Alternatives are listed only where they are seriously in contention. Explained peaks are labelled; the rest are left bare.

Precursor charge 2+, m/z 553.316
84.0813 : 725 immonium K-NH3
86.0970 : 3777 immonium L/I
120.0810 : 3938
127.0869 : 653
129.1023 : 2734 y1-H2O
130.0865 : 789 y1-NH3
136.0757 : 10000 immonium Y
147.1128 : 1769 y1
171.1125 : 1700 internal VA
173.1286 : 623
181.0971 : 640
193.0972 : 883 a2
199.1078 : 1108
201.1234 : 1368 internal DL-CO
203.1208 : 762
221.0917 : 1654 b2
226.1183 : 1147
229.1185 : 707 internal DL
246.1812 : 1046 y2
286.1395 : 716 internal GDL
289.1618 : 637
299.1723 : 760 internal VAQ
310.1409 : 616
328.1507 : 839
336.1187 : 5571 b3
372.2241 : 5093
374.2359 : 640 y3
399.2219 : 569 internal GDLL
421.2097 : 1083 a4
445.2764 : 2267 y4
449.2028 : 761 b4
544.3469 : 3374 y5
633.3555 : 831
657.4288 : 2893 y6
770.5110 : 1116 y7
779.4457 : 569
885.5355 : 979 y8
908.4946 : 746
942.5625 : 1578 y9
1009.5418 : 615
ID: YGDLLVAQVK
How sure: 99%
Also possible: none found
Formula: C51H84N12O15 | Monoisotopic mass: 1104.6179 Da | Bonds covered: 9 of 9 | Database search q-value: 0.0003 | Species: Psylliodes chrysocephalus | Order taken from the database: none

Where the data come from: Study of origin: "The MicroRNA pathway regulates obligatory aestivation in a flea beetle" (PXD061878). Origin (species): Psylliodes chrysocephalus. Conditions of this sample: material: whole body, adult females (pool of 4). Digested with trypsin. Instrument: Q Exactive, HCD.